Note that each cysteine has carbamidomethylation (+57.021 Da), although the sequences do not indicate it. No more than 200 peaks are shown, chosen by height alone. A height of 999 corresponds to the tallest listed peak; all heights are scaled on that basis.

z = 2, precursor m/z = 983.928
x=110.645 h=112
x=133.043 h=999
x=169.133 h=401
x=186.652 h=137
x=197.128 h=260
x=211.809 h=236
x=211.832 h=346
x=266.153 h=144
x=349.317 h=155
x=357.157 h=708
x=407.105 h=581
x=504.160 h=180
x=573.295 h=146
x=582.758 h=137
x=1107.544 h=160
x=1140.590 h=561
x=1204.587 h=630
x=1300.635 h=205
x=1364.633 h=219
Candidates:
1. MDCPVCPQTQLVM(+15.99)SER (confidence 90%)
Mods: oxidation on M13 | Chemical formula: C78H131N23O28S4 | Monoisotopic mass: 1965.8417 Da | Matched intensity: 61% | Bonds covered: 5 of 15 | Source protein: Transcription factor zinc-finger domain-containing protein (H16_B1492, Q0K144) | Position in protein: 1-16 | Protein's organism: Cupriavidus necator | Stretches of unproven order: M1-C3, Q8-R16
Fragment ions:
- immonium C(cam), 133.043
- internal-CPV, 357.157
- b3, 407.105
- b4, 504.160
- y5-CH4SO, 573.295
- y9, 1107.544
- y10, 1204.587
- y11-CH4SO, 1300.635
- y11, 1364.633

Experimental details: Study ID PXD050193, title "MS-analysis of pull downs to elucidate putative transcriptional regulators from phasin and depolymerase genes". Taxonomy: Cupriavidus necator H16. Conditions of this sample: strain: Re2058/pCB113 (derived from H16); material: promoter pull-down eluate from crude protein extract; medium: mineral salts medium with canola oil and urea; treatment: promoter DNA pull-down. Proteolysis: trypsin. The measurements were made on Q Exactive HF. Peaks come from MaxQuant's processed lists, in which most multiply charged fragments are given as 1+.